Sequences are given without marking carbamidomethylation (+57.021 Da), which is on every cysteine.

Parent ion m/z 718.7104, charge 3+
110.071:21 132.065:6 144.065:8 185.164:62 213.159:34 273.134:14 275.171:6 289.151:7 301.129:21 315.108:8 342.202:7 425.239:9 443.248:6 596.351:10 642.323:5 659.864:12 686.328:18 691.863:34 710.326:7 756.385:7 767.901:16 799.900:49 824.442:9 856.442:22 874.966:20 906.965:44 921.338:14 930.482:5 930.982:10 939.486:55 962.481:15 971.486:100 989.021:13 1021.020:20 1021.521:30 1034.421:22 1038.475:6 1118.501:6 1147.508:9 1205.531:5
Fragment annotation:
mz,ion
596.351,y5
691.863,y11 2+
756.385,y12 2+
799.900,y13 2+
856.442,y14 2+
906.965,y15 2+
971.486,y16 2+
1021.020,y17 2+
213.159,b2
342.202,b3
443.248,b4
642.323,b11 2+
659.864,y11-CH4SO 2+
767.901,y13-CH4SO 2+
824.442,y14-CH4SO 2+
874.966,y15-CH4SO 2+
939.486,y16-CH4SO 2+
962.481,y16-H2O 2+
989.021,y17-CH4SO 2+
425.239,b4-H2O
185.164,a2
1021.521,y17 2+ M+1
Candidates, best first:
  IVETISEPREEM[+15.9949]KPQVPR (confidence 99%)
PTMs: oxidation on M12
Formula: C92H156N26O31S
Share of listed intensity explained: 75%
Taxon: Prevotella intermedia
Order taken from the database: P8-E11, M12-K13, P14-R18

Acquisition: The origin of the sample is Prevotella intermedia ATCC 25611 = DSM 20706. Recorded for this sample: strain: ATCC 25611. Peptides were generated by digestion with trypsin. MS used: Orbitrap Fusion Lumos.